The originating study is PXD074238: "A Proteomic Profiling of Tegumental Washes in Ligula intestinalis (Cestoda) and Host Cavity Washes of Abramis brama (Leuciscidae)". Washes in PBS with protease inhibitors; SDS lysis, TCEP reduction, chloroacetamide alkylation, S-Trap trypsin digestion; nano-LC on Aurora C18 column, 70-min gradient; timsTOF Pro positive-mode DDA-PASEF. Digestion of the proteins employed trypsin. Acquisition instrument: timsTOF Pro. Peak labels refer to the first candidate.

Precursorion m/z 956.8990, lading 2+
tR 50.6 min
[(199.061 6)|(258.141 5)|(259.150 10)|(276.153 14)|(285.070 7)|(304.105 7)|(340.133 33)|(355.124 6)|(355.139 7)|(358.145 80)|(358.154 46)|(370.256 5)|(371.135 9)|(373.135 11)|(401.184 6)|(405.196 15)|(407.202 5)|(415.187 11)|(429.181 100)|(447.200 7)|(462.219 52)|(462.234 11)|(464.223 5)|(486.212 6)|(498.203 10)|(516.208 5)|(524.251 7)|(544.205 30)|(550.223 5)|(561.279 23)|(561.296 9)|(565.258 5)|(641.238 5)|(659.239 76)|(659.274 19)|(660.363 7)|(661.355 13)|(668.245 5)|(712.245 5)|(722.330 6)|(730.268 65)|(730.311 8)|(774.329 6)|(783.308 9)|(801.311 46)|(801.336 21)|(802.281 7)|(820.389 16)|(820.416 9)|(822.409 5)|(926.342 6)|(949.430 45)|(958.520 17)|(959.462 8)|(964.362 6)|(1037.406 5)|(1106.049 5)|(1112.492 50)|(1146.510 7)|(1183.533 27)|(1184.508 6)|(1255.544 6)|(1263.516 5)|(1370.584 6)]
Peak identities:
* 258.14 = y_2-H2O
* 276.15 = y_2
* 340.13 = b_3-H2O
* 358.15 = b_3
* 373.14 = internal ADDA
* 401.18 = a_4
* 405.20 = y_3
* 429.18 = b_4
* 462.22 = y_4
* 544.21 = b_5
* 561.30 = y_5
* 659.24 = b_6
* 660.36 = y_6
* 730.27 = b_7
* 783.31 = b_8-H2O
* 801.31 = b_8
* 820.39 = y_7
* 949.43 = y_8
* 964.36 = b_9
* 1112.49 = y_9
* 1183.53 = y_10
Leading candidate: C[Pyro-carbamidomethyl]TLADDAAYEC[Carbamidomethyl]VVGEEK, 70%